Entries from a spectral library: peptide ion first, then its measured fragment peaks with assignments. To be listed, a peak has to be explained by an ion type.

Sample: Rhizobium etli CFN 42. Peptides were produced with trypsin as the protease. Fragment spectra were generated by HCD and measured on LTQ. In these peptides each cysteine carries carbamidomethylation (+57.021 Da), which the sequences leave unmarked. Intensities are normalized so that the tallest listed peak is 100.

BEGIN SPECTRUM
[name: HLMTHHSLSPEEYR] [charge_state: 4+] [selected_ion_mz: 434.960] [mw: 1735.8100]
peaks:
110.07/83% (immonium H)
136.08/42% (immonium Y)
158.09/20% (y1-NH3)
175.12/94% (y1)
199.11/17% (int. PE-CO)
223.16/36% (a2)
227.10/19% (int. PE)
251.15/56% (b2)
321.16/16% (y2-NH3)
338.16/22% (y5-H2O 2+)
338.18/92% (y2)
347.16/43% (y5 2+)
348.84/10% (b9 3+)
379.18/31% (b6 2+)
413.69/42% (b7-H2O 2+)
422.70/77% (b7 2+)
449.22/21% (y3-H2O)
467.23/90% (y3)
470.24/21% (b8-H2O 2+)
479.24/14% (b8 2+)
513.75/100% (b9-H2O 2+)
522.76/42% (b9 2+)
578.26/63% (y4-H2O)
596.27/59% (y4)
602.29/12% (b5-H2O)
620.30/32% (b5)
693.32/37% (y5)
END SPECTRUM
P(correct): 99%

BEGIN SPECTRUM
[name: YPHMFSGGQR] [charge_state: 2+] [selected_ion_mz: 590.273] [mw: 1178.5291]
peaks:
110.07/25% (immonium H)
136.08/10% (immonium Y)
158.09/4% (y1-NH3)
175.12/21% (y1)
233.13/9% (a2)
235.12/15% (int. PH)
241.11/6% (int. HM-CO)
261.13/10% (b2)
269.11/25% (int. HM)
380.17/7% (b3-H2O)
398.19/9% (b3)
416.18/3% (int. HMF)
417.22/4% (y4)
451.21/4% (y8-H2O 2+)
460.22/100% (y8 2+)
499.74/3% (y9-H2O 2+)
504.25/16% (y5)
508.74/25% (y9 2+)
529.22/3% (b4)
581.27/8% (p-H2O 2+)
651.32/67% (y6)
782.36/72% (y7)
919.42/35% (y8)
1016.48/3% (y9)
END SPECTRUM
P(correct): 99%

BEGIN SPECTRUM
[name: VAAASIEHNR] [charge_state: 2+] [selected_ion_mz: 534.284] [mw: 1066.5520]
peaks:
110.07/4% (immonium H)
115.09/6% (int. AA-CO)
143.08/8% (int. AA)
143.12/39% (a2)
171.11/63% (b2)
175.12/18% (y1)
212.10/2% (int. AAS-H2O)
214.12/6% (int. AAA)
230.11/4% (int. AAS)
242.15/50% (b3)
285.19/9% (a4)
289.16/12% (y2)
301.15/3% (int. AAAS)
313.19/8% (b4)
334.68/5% (y5 2+)
369.19/3% (y6-H2O 2+)
378.19/24% (y6 2+)
382.21/6% (b5-H2O)
400.22/3% (b5)
404.71/3% (y7-H2O 2+)
413.71/31% (y7 2+)
426.22/28% (y3)
440.23/8% (y8-H2O 2+)
449.23/54% (y8 2+)
475.74/3% (y9-H2O 2+)
484.75/46% (y9 2+)
525.28/5% (p-H2O 2+)
537.25/2% (y4-H2O)
555.26/49% (y4)
668.35/33% (y5)
737.37/4% (y6-H2O)
738.36/5% (y6-NH3)
755.38/100% (y6)
779.41/2% (b8)
808.41/3% (y7-H2O)
809.39/4% (y7-NH3)
826.42/66% (y7)
879.44/3% (y8-H2O)
880.43/5% (y8-NH3)
897.46/99% (y8)
968.49/27% (y9)
END SPECTRUM
P(correct): 99%

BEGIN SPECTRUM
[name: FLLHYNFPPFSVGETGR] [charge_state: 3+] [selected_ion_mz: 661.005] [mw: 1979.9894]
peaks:
110.07/4% (immonium H)
120.08/23% (immonium F)
175.12/5% (y1)
217.13/9% (int. FP-CO)
232.14/2% (y2)
233.17/5% (a2)
245.13/6% (int. FP)
261.16/3% (b2)
314.15/5% (int. PFS-H2O)
316.16/3% (y3-NH3)
332.16/3% (int. PFS)
333.19/13% (y3)
342.18/4% (int. FPP)
394.71/3% (b6 2+)
415.17/2% (int. HYN)
429.21/4% (int. PPFS)
462.23/8% (y4)
468.24/6% (b7 2+)
475.24/8% (y9 2+)
483.31/4% (a4)
508.26/5% (b8-NH3 2+)
511.30/6% (b4)
514.76/5% (y10-H2O 2+)
516.77/12% (b8 2+)
519.25/82% (y5)
523.77/57% (y10 2+)
562.24/5% (int. HYNF)
565.30/8% (b9 2+)
618.32/26% (y6)
638.83/2% (b10 2+)
674.37/7% (b5)
687.35/3% (y7-H2O)
705.35/68% (y7)
760.42/4% (a6)
771.38/3% (b6-NH3)
788.41/27% (b6)
852.42/38% (y8)
907.48/18% (a7)
918.46/7% (b7-NH3)
931.47/8% (y9-H2O)
935.48/95% (b7)
949.48/100% (y9)
1032.53/7% (b8)
1046.53/12% (y10)
1276.65/3% (b10)
1345.68/4% (b11-H2O)
END SPECTRUM
P(correct): 99%